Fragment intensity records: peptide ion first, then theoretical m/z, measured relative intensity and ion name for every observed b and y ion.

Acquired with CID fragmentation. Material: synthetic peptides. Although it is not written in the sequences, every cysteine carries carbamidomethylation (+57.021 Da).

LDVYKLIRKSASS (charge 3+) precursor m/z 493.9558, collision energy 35
193.082/7 <y2>
229.118/134 <b2>
240.127/1 <y5 2+>
264.119/1 <y3>
310.176/6 <b5 2+>
318.177/7 <y6 2+>
328.187/20 <b3>
351.151/3 <y4>
366.718/4 <b6 2+>
374.719/13 <y7 2+>
423.260/6 <b7 2+>
431.261/63 <y8 2+>
479.246/21 <y5>
501.311/1 <b8 2+>
565.358/8 <b9 2+>
576.840/341 <y10 2+>
608.874/36 <b10 2+>
619.345/14 <b5>
626.375/807 <y11 2+>
635.347/18 <y6>
644.393/66 <b11 2+>
683.888/1000 <y12 2+>
687.909/64 <b12 2+>
732.429/10 <b6>
748.431/10 <y7>
845.513/2 <b7>
861.515/19 <y8>
989.610/2 <y9>
1001.614/3 <b8>
1152.674/1 <y10>

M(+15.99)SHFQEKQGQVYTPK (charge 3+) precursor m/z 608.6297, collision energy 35
186.570/34 <b3 2+>
235.075/72 <b2>
244.166/315 <y2>
260.105/52 <b4 2+>
304.176/44 <y5 2+>
324.134/38 <b5 2+>
345.213/183 <y3>
368.205/92 <y6 2+>
372.134/128 <b3>
388.655/35 <b6 2+>
452.703/127 <b7 2+>
508.277/745 <y4>
516.732/573 <b8 2+>
519.202/345 <b4>
524.793/767 <y9 2+>
545.243/225 <b9 2+>
589.314/714 <y10 2+>
609.272/6 <b10 2+>
647.261/301 <b5>
653.344/185 <y11 2+>
658.806/347 <b11 2+>
726.878/866 <y12 2+>
735.404/222 <y6>
740.338/273 <b12 2+>
776.303/737 <b6>
790.862/471 <b13 2+>
792.425/1000 <y7>
795.407/668 <y13 2+>
839.388/375 <b14 2+>
904.398/498 <b7>
920.484/300 <y8>
1032.457/56 <b8>
1048.579/35 <y9>
1089.478/52 <b9>
1177.621/4 <y10>
1217.537/6 <b10>
1305.680/9 <y11>
1452.748/6 <y12>

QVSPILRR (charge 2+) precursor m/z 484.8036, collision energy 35
175.119/850 <y1>
228.134/285 <b2>
279.198/51 <y4 2+>
315.166/202 <b3>
327.724/342 <y5 2+>
331.220/139 <y2>
371.240/1000 <y6 2+>
397.748/217 <b7 2+>
412.219/61 <b4>
420.774/380 <y7 2+>
444.304/276 <y3>
525.303/52 <b5>
557.388/34 <y4>
638.387/235 <b6>
654.441/833 <y5>
741.473/749 <y6>
794.488/855 <b7>
840.541/166 <y7>

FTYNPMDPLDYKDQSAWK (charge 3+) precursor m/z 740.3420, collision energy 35
246.134/1 <y4 2+>
249.123/36 <b2>
310.164/1 <y5 2+>
333.192/5 <y2>
367.677/1 <y6 2+>
404.229/1 <y3>
412.187/7 <b3>
431.725/12 <y7 2+>
491.261/9 <y4>
513.256/59 <y8 2+>
526.230/80 <b4>
570.770/13 <y9 2+>
619.320/18 <y5>
623.282/4 <b5>
627.312/12 <y10 2+>
675.838/250 <y11 2+>
733.352/46 <y12 2+>
734.347/34 <y6>
754.323/3 <b6>
798.872/45 <y13 2+>
800.853/8 <b13 2+>
847.398/1000 <y14 2+>
862.442/4 <y7>
864.882/1 <b14 2+>
869.350/35 <b7>
904.420/363 <y15 2+>
908.398/3 <b15 2+>
943.917/5 <b16 2+>
966.403/3 <b8>
985.951/638 <y16 2+>
1025.505/9 <y8>
1036.475/72 <y17 2+>
1036.957/72 <b17 2+>
1079.487/4 <b9>
1140.532/1 <y9>
1194.514/13 <b10>
1350.669/17 <y11>
1357.577/2 <b11>
1465.696/1 <y12>
1693.789/1 <y14>

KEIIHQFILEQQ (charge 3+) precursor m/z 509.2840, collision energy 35
147.076/54 <y1>
186.118/1 <b3 2+>
258.145/68 <b2>
275.135/24 <y2>
311.190/11 <b5 2+>
371.229/18 <b3>
375.219/12 <b6 2+>
404.178/23 <y3>
448.753/26 <b7 2+>
484.313/32 <b4>
505.295/1 <b8 2+>
517.262/11 <y4>
561.837/122 <b9 2+>
578.311/3 <y9 2+>
621.372/14 <b5>
626.358/330 <b10 2+>
630.346/40 <y5>
634.854/61 <y10 2+>
690.388/1000 <b11 2+>
699.375/84 <y11 2+>
749.430/4 <b6>
777.414/9 <y6>
896.499/7 <b7>
905.473/6 <y7>
1009.583/2 <b8>
1042.532/1 <y8>
1155.616/1 <y9>
1251.710/2 <b10>

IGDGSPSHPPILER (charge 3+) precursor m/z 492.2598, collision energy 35
171.113/48 <b2>
175.119/17 <y1>
209.126/1 <y3 2+>
286.140/35 <b3>
304.162/4 <y2>
314.195/5 <y5 2+>
343.161/14 <b4>
362.721/129 <y6 2+>
376.172/10 <b8 2+>
417.246/11 <y3>
430.193/38 <b5>
431.251/26 <y7 2+>
473.225/22 <b10 2+>
523.293/355 <y9 2+>
527.246/6 <b6>
529.767/4 <b11 2+>
530.330/4 <y4>
566.809/117 <y10 2+>
586.309/44 <b12 2+>
595.320/138 <y11 2+>
614.278/5 <b7>
627.382/39 <y5>
650.830/21 <b13 2+>
652.833/721 <y12 2+>
681.344/1000 <y13 2+>
724.435/78 <y6>
751.337/32 <b8>
848.390/1 <b9>
861.494/2 <y7>
948.526/1 <y8>
1045.579/1 <y9>
1058.526/1 <b11>
1132.611/1 <y10>
1171.611/1 <b12>
1189.632/1 <y11>

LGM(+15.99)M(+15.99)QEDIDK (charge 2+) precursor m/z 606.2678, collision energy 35
171.113/1 <b2>
262.140/357 <y2>
318.148/90 <b3>
374.180/2 <y6 2+>
375.224/267 <y3>
447.697/18 <y7 2+>
465.184/74 <b4>
490.251/306 <y4>
521.215/1000 <y8 2+>
549.726/550 <y9 2+>
593.242/67 <b5>
619.293/243 <y5>
722.285/106 <b6>
747.352/208 <y6>
837.312/327 <b7>
894.387/405 <y7>
950.396/223 <b8>
1041.423/32 <y8>
1065.423/190 <b9>
1098.444/139 <y9>

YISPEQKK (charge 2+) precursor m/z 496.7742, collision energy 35
147.113/98 <y1>
275.208/74 <y2>
277.155/189 <b2>
315.184/67 <y5 2+>
358.701/286 <y6 2+>
364.187/149 <b3>
403.266/57 <y3>
415.243/114 <y7 2+>
423.721/110 <b7 2+>
461.239/253 <b4>
532.309/55 <y4>
590.282/93 <b5>
629.362/337 <y5>
716.394/1000 <y6>
718.341/188 <b6>
829.478/46 <y7>
846.436/214 <b7>

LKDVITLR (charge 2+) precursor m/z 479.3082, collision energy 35
175.119/16 <y1>
242.186/173 <b2>
285.186/1 <b5 2+>
288.203/18 <y2>
301.205/1 <y5 2+>
357.213/86 <b3>
389.251/110 <y3>
392.252/1 <b7 2+>
422.766/248 <y7 2+>
456.282/83 <b4>
502.335/222 <y4>
569.366/48 <b5>
601.403/190 <y5>
670.413/11 <b6>
716.430/1000 <y6>
783.497/16 <b7>
844.525/15 <y7>